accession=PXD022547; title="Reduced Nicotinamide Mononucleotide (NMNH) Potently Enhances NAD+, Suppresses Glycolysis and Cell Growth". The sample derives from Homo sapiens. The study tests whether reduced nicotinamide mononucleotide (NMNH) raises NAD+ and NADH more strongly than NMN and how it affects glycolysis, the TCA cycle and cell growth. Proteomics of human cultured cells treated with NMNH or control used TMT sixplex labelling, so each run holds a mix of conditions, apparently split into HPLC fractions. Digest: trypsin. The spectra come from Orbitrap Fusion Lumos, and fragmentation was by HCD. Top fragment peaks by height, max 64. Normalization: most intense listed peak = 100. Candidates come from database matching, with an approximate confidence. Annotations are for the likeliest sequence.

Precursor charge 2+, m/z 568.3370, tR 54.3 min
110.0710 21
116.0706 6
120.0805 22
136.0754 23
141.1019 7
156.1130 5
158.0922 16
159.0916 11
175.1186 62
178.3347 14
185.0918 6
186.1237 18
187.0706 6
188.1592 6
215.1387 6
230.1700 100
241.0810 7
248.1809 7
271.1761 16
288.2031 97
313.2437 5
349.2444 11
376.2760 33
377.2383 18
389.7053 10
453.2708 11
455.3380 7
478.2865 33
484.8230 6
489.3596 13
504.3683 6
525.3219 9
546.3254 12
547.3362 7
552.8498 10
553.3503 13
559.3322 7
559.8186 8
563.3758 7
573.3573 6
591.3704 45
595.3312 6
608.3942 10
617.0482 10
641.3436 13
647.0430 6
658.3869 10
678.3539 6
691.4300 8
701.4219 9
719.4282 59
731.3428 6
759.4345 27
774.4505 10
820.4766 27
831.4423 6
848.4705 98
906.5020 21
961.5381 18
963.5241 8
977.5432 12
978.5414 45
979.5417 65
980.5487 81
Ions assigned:
mz,ion
175.1186,y1 +R
288.2031,y2 +L
658.3869,y5 +LQE
759.4345,y6 +T
377.2383,b1 +[+229.1629]-F
478.2865,b2 +T
591.3704,b3 +L
719.4282,b4 +Q
848.4705,b5 +E
158.0922,y1-NH3
271.1761,y2-NH3
573.3573,b3-H2O
701.4219,b4-H2O
831.4423,b5-NH3
349.2444,a1
563.3758,a3
691.4300,a4
820.4766,a5
559.3322,precursor-H2O^2
559.8186,precursor-NH3^2
215.1387,internal TL
120.0805,imm(F)
230.1700,tag ion
Hits: {"[+229.1629]-FTLQELR": "very high"}
Elemental formula: C49[13C]4H87N12[15N]O14; Monoisotopic mass: 1134.6600 Da; Cleavages seen: 6 of 6; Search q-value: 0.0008; Precursor neutral mass: 1134.659 Da